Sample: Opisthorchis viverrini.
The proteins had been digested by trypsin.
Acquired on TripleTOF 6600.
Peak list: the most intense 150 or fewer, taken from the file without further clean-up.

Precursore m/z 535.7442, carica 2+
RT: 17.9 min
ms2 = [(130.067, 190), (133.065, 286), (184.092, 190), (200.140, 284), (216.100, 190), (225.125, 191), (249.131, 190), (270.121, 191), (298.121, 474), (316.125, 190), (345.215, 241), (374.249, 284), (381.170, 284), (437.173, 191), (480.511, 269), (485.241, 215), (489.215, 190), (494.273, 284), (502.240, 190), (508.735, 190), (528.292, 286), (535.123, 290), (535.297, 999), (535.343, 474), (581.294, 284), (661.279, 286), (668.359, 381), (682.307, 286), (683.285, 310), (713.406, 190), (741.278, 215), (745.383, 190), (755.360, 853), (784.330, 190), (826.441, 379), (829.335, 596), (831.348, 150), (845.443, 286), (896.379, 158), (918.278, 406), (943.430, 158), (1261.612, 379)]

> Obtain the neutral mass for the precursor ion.
Computed: 1069.474 Da. Method: (m/z − 1.00728) × 2.

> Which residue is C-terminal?
K, that is, lysine.

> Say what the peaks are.
  381.170 y3 +SM(+15.99)K
  494.273 y4 +L
  581.294 y5 +S
  755.360 y7 +SS
  316.125 b2 +EW
  298.121 b2-H2O

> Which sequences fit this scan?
{"EWSSSLSM(+15.99)K": "99%"}